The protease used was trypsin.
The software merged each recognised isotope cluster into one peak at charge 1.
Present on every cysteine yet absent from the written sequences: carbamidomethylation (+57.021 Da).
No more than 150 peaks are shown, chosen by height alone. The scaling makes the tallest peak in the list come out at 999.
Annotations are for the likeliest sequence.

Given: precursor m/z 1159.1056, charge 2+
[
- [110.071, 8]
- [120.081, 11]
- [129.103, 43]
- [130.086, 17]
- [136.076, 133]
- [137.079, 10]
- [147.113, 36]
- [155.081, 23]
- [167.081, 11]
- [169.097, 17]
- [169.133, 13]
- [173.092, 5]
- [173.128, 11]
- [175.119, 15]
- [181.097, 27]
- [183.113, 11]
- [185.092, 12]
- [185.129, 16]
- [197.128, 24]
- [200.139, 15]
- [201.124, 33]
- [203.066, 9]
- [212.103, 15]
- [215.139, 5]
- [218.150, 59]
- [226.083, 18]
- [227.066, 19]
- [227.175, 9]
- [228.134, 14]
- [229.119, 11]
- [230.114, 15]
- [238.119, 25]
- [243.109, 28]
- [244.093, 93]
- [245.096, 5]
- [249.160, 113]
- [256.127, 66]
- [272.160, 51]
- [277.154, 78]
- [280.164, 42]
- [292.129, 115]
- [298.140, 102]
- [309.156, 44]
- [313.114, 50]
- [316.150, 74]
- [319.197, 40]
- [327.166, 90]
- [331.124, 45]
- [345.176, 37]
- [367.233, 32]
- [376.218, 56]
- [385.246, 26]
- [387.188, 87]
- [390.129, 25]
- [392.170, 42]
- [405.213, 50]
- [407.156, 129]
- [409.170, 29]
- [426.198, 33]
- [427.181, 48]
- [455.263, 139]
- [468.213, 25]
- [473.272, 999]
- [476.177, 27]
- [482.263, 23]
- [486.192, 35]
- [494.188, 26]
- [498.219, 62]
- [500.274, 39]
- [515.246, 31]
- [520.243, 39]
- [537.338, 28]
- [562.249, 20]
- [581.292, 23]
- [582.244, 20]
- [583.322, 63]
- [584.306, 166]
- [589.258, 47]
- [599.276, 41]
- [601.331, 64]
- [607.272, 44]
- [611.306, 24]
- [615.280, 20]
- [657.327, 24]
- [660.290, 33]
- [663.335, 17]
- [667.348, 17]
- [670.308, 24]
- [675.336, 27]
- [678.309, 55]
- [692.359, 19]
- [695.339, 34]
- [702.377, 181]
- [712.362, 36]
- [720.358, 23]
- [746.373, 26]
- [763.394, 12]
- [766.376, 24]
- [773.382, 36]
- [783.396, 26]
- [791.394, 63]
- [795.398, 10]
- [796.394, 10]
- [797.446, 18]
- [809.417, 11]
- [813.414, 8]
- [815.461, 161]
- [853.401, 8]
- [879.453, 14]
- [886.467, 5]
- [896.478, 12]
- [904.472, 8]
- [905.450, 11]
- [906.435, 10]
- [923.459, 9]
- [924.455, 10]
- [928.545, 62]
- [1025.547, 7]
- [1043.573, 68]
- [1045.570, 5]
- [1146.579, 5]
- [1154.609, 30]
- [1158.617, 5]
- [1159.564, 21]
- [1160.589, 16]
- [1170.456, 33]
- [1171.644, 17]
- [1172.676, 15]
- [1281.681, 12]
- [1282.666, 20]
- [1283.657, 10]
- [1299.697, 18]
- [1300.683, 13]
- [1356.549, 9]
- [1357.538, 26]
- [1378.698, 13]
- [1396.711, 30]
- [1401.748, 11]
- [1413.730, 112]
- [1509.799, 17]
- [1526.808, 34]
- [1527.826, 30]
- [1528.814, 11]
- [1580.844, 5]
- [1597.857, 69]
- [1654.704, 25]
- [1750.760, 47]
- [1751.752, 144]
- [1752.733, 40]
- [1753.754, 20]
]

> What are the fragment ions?
129.10 (y1-H2O) | 130.09 (y1-NH3) | 136.08 (imm Y) | 137.08 (imm Y M+1) | 147.11 (y1) | 155.08 (internal PG) | 173.09 (internal TA) | 185.13 (internal LA) | 197.13 (internal LT-H2O) | 200.14 (y2-H2O) | 201.12 (y2-NH3) | 203.07 (internal DS) | 212.10 (internal TQ-H2O) | 215.14 (internal LT) | 218.15 (y2) | 227.18 (internal IL) | 228.13 (internal LN) | 229.12 (internal DI) | 230.11 (internal TQ) | 238.12 (internal PGT-H2O) | 243.11 (internal NQ) | 244.09 (internal QD) | 245.10 (internal QD M+1) | 249.16 (a2) | 256.13 (internal PGT) | 272.16 (internal SLA) | 277.15 (b2) | 292.13 (internal YQ) | 298.14 (internal DSL-H2O) | 309.16 (internal TQP-H2O) | 313.11 (internal QDS-H2O) | 316.15 (internal DSL) | 319.20 (y3) | 327.17 (internal TQP) | 331.12 (internal QDS) | 376.22 (y4) | 385.25 (internal SLAL) | 387.19 (internal DSLA) | 405.21 (b3) | 407.16 (internal YQD) | 455.26 (y5-H2O) | 473.27 (y5) | 486.19 (internal NQQD) | 494.19 (internal YQDS) | 520.24 (b4) | 583.32 (y6-H2O) | 584.31 (y6-NH3) | 589.26 (b5-H2O) | 601.33 (y6) | 607.27 (b5) | 692.36 (a6) | 702.38 (y7) | 720.36 (b6) | 763.39 (a7) | 773.38 (b7-H2O) | 791.39 (b7) | 797.45 (y8-H2O) | 815.46 (y8) | 886.47 (b8-H2O) | 904.47 (b8) | 928.55 (y9) | 1043.57 (y10) | 1146.58 (b10) | 1154.61 (y11-NH3) | 1281.68 (y12-H2O) | 1282.67 (y12-NH3) | 1299.70 (y12) | 1396.71 (y13-NH3) | 1413.73 (y13) | 1509.80 (y14-NH3) | 1526.81 (y14) | 1597.86 (y15)

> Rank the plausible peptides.
  IYQDSLALNQQDILTQPGTAK | 0.99

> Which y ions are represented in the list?
y1, y2, y3, y4, y5, y6, y7, y8, y9, y10, y12, y13, y14 and y15.

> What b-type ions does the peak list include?
b2, b3, b4, b5, b6, b7, b8 and b10.